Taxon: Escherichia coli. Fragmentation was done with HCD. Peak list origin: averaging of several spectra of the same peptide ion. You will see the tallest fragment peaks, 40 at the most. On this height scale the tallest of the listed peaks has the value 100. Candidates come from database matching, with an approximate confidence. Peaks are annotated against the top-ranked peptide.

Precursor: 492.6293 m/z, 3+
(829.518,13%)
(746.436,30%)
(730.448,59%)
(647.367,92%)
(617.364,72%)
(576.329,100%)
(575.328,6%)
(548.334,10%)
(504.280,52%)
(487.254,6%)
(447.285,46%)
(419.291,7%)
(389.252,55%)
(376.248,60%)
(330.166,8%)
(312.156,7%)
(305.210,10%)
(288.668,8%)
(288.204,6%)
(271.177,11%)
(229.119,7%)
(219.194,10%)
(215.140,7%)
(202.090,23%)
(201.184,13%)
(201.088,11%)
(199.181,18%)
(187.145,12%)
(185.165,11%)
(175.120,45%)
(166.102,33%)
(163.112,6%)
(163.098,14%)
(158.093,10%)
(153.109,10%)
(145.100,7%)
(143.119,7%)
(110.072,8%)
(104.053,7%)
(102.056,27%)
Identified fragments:
immonium E 102.056
y1-NH3+ 158.093
y1+ 175.120
int. TI-CO 187.145
int. AE 201.088
int. TI 215.140
int. ID 229.119
y2-NH3+ 271.177
y2+ 288.204
intact tag 305.210
int. IDT-H2O 312.156
int. IDT 330.166
b1+ 376.248
y3+ 389.252
a2+ 419.291
b2+ 447.285
y4-NH3+ 487.254
y4+ 504.280
a3+ 548.334
b3+ 576.329
y5+ 617.364
b4+ 647.367
y6+ 730.448
b5+ 746.436
y7+ 829.518
Possible sequences:
  [iTRAQ8plex]-AAEAVIIDTIR | 0.99
Elemental formula: C58[13C]7H114N17[15N]O20; Calculated mass: 1474.8662 Da; Explained intensity: 81%; Cleavages seen: 10 of 10; Protein match: Nus factor SuhB (suhB, P0ADG4); Protein positions: 46-56; Protein's organism: Escherichia coli; Residues the ladder does not order: none